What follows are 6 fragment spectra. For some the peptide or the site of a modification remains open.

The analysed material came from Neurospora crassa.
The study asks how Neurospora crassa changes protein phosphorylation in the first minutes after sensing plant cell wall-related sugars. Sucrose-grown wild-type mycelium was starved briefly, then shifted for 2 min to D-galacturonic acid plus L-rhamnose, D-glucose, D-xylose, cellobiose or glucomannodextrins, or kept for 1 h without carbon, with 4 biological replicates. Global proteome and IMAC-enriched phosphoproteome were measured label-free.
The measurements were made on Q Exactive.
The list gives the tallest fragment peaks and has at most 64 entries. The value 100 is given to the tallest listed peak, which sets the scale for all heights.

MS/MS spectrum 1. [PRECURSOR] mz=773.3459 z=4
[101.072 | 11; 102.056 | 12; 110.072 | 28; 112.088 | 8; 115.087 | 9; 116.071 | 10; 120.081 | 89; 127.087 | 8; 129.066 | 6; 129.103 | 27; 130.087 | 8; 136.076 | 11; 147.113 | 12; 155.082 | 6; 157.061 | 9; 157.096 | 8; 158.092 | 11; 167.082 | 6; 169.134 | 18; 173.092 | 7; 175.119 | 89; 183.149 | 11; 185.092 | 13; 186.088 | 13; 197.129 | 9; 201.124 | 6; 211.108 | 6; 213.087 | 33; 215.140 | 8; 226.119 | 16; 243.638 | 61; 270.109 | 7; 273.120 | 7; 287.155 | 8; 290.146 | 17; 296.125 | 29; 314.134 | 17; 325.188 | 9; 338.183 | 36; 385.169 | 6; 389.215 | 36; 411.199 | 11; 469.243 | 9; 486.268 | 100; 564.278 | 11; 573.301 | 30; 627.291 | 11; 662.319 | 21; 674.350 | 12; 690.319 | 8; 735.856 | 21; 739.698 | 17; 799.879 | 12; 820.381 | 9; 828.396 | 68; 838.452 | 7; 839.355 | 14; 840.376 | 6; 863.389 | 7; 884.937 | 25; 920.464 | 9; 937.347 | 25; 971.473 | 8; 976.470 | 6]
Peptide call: no reliable match
Measured neutral mass: 3089.354 Da

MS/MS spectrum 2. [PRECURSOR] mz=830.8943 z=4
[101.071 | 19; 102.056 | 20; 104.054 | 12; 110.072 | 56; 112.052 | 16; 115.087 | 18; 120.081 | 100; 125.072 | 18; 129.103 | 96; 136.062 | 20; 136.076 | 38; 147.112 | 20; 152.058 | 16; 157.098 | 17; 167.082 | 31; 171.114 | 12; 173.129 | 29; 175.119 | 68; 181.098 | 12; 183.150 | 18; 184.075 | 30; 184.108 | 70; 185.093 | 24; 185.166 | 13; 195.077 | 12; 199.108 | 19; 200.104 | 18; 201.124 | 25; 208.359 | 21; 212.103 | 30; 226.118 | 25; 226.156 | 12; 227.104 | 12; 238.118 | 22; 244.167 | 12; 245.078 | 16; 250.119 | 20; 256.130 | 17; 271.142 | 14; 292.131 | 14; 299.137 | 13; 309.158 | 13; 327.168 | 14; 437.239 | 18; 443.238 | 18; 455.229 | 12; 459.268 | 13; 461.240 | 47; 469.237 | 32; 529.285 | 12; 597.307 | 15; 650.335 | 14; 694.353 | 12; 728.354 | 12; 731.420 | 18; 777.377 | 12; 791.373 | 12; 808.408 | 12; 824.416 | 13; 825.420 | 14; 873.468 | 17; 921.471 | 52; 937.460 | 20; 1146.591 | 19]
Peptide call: none found
Measured neutral mass: 3319.548 Da

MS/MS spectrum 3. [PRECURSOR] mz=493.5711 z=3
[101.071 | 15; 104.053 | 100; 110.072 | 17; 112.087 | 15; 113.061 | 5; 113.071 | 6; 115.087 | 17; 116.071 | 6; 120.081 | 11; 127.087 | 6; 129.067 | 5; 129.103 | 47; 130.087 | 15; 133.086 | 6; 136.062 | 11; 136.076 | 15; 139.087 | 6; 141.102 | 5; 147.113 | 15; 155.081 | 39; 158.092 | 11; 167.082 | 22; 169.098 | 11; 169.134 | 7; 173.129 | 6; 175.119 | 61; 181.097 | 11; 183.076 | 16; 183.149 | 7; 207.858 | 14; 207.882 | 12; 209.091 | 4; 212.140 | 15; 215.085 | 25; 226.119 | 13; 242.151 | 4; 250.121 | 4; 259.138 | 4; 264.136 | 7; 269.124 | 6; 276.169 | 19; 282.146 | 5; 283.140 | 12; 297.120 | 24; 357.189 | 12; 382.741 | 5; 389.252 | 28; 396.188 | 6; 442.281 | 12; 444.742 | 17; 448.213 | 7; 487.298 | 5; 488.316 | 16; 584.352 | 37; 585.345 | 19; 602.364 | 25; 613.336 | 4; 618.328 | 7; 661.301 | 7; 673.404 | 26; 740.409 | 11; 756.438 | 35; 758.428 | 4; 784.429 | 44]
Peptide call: no confident match
Measured neutral mass: 1477.691 Da

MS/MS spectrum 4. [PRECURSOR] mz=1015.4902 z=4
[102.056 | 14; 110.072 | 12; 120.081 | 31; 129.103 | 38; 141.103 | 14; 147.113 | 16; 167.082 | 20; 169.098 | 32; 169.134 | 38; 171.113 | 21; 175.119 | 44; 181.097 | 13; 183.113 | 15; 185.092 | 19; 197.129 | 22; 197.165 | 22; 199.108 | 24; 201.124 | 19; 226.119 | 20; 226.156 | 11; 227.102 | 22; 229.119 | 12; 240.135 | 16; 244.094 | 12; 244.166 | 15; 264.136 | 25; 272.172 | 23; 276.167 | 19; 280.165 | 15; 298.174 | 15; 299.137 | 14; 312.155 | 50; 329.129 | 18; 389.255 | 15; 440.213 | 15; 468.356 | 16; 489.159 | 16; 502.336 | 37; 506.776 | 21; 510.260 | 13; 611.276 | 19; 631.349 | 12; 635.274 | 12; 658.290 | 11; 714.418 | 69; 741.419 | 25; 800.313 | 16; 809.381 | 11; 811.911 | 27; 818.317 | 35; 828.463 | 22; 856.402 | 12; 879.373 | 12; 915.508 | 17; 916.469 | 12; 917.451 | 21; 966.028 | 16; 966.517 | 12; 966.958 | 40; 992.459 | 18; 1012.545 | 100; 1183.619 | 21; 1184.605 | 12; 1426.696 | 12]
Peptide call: not identified
Measured neutral mass: 4057.932 Da

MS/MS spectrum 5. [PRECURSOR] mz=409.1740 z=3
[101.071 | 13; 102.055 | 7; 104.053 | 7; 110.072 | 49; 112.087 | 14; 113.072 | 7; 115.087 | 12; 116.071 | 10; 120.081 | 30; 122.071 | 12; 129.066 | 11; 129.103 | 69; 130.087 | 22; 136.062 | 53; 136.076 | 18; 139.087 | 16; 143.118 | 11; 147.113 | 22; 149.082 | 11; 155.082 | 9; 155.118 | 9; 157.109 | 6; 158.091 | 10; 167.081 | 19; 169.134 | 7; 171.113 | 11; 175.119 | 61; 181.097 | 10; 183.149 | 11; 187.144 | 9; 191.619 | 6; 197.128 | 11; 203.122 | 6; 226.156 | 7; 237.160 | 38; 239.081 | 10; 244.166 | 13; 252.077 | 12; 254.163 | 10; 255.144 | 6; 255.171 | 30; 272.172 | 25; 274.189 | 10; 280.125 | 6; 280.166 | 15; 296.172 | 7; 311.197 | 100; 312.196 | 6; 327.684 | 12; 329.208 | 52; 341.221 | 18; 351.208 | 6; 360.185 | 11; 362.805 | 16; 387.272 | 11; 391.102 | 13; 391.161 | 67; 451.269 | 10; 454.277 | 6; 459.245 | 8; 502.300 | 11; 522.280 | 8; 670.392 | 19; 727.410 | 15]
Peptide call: none found
Measured neutral mass: 1224.500 Da

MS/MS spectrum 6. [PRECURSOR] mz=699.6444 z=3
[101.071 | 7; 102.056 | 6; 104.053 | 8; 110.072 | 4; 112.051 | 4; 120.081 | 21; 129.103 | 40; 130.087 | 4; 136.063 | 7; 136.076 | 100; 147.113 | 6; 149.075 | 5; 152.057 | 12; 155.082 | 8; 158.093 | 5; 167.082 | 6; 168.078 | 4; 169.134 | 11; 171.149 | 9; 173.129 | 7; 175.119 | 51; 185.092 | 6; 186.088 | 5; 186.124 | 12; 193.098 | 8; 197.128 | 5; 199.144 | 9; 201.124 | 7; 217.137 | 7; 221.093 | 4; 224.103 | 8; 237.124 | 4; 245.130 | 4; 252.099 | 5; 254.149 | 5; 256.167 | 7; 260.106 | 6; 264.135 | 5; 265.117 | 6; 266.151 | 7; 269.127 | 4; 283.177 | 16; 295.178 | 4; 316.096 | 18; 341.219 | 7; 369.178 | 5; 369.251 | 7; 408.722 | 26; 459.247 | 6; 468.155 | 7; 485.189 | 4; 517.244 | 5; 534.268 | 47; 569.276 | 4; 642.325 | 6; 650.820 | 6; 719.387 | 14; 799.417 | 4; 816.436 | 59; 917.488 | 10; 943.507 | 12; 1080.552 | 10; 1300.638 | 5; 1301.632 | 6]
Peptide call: none found
Measured neutral mass: 2095.911 Da